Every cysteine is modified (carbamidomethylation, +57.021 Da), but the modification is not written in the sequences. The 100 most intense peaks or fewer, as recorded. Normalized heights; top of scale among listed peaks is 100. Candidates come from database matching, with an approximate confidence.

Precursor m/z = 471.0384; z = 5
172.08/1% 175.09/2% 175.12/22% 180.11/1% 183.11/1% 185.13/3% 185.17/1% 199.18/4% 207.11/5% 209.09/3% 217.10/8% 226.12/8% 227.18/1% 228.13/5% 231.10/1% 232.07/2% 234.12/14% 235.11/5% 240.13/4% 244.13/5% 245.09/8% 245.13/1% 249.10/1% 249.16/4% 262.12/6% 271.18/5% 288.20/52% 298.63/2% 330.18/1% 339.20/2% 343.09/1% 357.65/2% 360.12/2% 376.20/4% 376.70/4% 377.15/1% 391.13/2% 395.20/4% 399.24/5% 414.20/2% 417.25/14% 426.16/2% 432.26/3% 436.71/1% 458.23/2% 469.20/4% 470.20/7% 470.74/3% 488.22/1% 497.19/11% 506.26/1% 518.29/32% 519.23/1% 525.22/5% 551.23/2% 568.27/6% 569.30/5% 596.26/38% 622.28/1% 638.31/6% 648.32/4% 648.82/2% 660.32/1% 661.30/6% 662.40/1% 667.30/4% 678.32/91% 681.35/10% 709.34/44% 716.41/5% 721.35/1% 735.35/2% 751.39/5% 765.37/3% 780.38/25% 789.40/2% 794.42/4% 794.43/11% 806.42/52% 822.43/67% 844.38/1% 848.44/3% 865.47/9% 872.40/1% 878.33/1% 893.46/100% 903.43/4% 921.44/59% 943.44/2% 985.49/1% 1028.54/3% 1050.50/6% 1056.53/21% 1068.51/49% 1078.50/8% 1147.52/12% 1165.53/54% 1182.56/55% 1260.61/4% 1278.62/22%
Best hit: ACQHVILAYLNFDKCTELR, 99%
Modified residues: only the fixed ones; Elemental formula: C103H163N29O30S2; Error: -0.3 ppm; Matched intensity: 84%; Bond coverage: 16 of 18; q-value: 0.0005; Protein match: Vitellogenin (NEMVEDRAFT_v1g205229, A7S177); Protein positions: 577-595; Species: Nematostella vectensis; Order not fixed by the main ion series: A1-C2, Q3-H4
Labelled peaks: 175.12 y1; 288.20 y2; 417.25 y3; 518.29 y4; 678.32 y5; 806.42 y6; 921.44 y7; 1068.51 y8; 1182.56 y9; 648.32 y10^2+; 765.37 y12^2+; 232.07 b2; 497.19 b4; 249.10 b4^2+; 596.26 b5; 298.63 b5^2+; 709.34 b6; 822.43 b7; 893.46 b8; 1056.53 b9; 271.18 y2-NH3; 399.24 y3-H2O; 661.30 y5-NH3; 789.40 y6-NH3; 395.20 y6-NH3^2+; 903.43 y7-H2O; 1050.50 y8-H2O; 1165.53 y9-NH3; 1278.62 y10-NH3; 721.35 y11-NH3^2+; 469.20 a4; 568.27 a5; 681.35 a6; 794.43 a7; 865.47 a8; 185.13 internal-LA; 199.18 internal-IL-CO; 207.11 internal-AY-CO; 227.18 internal-IL; 228.13 internal-LN; 231.10 internal-TE; 234.12 internal-NF-CO; 235.11 internal-AY; 244.13 internal-DK; 262.12 internal-NF; 377.15 internal-NFD; 391.13 internal-CTE; 426.16 internal-CQH; 519.23 internal-KCTE; 525.22 internal-CQHV; 551.23 internal-FDKC; 245.13 internal-DK iso1

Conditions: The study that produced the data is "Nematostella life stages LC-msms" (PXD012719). The origin of the sample is Nematostella vectensis. Protease: trypsin. Note that the instrument was Q Exactive. Fragment m/z values are singly charged equivalents where a charge could be assigned, and as recorded otherwise.